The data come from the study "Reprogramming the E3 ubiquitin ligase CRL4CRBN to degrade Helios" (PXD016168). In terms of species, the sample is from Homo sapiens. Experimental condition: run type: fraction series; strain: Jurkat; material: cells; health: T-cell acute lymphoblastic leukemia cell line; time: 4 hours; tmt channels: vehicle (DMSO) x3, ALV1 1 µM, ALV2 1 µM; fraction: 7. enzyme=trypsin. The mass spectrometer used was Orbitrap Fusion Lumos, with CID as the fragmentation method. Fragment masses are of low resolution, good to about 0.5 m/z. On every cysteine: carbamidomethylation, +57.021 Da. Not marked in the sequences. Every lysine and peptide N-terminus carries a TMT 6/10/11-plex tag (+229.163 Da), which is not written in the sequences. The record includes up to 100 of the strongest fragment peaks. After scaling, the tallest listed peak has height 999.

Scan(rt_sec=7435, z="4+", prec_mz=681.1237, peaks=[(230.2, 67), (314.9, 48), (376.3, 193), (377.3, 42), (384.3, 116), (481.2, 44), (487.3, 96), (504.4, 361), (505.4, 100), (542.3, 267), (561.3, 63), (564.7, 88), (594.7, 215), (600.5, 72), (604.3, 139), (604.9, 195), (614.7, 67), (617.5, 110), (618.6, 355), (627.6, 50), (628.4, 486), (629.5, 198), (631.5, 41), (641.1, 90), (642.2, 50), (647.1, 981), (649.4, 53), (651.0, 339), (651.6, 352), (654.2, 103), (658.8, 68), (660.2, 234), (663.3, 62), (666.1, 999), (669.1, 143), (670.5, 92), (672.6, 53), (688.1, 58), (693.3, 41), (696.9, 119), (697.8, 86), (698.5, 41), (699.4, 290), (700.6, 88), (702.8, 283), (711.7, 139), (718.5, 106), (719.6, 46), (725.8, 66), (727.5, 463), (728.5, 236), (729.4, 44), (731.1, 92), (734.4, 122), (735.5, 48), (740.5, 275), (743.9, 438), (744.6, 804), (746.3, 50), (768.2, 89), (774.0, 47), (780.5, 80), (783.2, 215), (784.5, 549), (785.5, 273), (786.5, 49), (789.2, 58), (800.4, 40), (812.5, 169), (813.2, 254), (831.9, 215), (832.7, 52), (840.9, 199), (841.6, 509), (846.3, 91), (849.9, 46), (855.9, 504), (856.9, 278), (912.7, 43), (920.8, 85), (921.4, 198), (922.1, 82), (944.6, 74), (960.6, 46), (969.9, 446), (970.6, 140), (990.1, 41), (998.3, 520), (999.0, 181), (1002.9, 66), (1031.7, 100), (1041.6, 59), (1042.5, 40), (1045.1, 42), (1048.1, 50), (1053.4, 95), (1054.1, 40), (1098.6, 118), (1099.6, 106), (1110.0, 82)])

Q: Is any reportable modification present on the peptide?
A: No, none.

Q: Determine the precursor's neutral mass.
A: Using (m/z − 1.00728) × 4, the mass is 2720.466 Da.

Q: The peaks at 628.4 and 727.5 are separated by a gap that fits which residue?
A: The gap is 99.1, which matches valine (V), residue mass 99.1.

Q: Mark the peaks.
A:
y1	376.3
y1+i	377.3
b2	384.3
b3	481.2
y2-NH3	487.3
y2	504.4
y2+i	505.4
y11^3	542.3
y3	617.5
b10^2	618.6
b4	628.4
b4+i	629.5
y14^3	647.1
y9^2	651.0
y15^3	666.1
b11^2	711.7
y4	718.5
y4+i	719.6
b5	727.5
b5+i	728.5
y10^2	743.9
b12^2	768.2
b6	784.5
b6+i	785.5
y11^2	812.5
y12^2	840.9
b13^2	846.3
y13^2	921.4
y14^2	969.9
y15^2	998.3
b16^2	1002.9
y7	1031.7
b8	1041.6
b8+i	1042.5
b17^2	1053.4
b9	1098.6
b18^2	1110.0

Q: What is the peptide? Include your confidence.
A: PGPFVGPCGHWIRPSETLQK
Probability correct: 99%
Alternative assignments: none

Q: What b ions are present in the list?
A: b2, b3, b4, b5, b6, b8, b9, b10, b11, b12, b13, b16, b17 and b18.

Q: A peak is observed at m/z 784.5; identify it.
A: m/z 784.5: b6, the first 6 residues (PGPFVG), charge 1+.

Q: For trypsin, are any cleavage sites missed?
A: None.

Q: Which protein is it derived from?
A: Serine/threonine-protein kinase VRK3 (VRK3, Q8IV63), residues 411 to 430.